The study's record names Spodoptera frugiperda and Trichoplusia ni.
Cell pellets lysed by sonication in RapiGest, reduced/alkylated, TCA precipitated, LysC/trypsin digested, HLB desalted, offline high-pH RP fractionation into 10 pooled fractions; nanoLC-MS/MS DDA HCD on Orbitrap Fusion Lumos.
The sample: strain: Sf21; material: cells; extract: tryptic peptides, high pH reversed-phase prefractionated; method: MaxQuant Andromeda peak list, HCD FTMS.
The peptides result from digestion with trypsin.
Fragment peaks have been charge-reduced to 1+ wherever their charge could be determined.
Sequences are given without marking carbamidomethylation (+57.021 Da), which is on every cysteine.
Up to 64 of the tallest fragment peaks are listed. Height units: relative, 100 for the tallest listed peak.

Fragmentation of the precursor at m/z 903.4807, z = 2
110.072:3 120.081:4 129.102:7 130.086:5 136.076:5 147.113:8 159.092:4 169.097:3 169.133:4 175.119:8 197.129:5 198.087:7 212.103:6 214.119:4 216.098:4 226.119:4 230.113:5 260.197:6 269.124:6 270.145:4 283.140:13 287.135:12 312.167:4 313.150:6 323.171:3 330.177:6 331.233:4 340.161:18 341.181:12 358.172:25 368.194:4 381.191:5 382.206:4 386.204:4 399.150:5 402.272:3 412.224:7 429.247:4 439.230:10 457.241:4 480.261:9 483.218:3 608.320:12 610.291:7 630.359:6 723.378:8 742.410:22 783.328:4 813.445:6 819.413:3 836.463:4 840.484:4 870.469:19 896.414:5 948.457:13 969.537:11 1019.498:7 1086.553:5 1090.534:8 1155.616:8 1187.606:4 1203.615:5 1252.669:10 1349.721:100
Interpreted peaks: y1+ +K at 147.11; y2+ +L at 260.20; y3+ +A at 331.23; y4+ +A at 402.27; y7+ +PNE at 742.41; y8+ +A at 813.45; y9+ +G at 870.47; y10+ +V at 969.54; y11+ +W at 1155.62; y12+ +P at 1252.67; y13+ +P at 1349.72; b3+ +GSA at 216.10; b4+ +A at 287.14; b5+ +A at 358.17; b6+ +V at 457.24; y1-H2O+ at 129.10; y1-NH3+ at 130.09; b3-H2O+ at 198.09; b4-H2O+ at 269.12; b5-H2O+ at 340.16; b6-H2O+ at 439.23; b9-H2O+ at 819.41; a5+ at 330.18; a6+ at 429.25; internal AP at 169.10; internal VP-CO at 169.13; internal VP at 197.13; internal PN at 212.10; internal AAA at 214.12; internal GAP at 226.12; internal SAA at 230.11; internal APN at 283.14; internal PPW at 381.19; internal VPPW at 480.26; internal PNEAA at 483.22; internal PPWVGA at 608.32; imm W at 159.09
Assignment: GSAAAVPPWVGAPNEAALK - almost certain
Modified residues: none
Elemental formula: C82H128N22O24
Error: -0.2 ppm
Intensity explained: 71%
Bond coverage: 14 of 18
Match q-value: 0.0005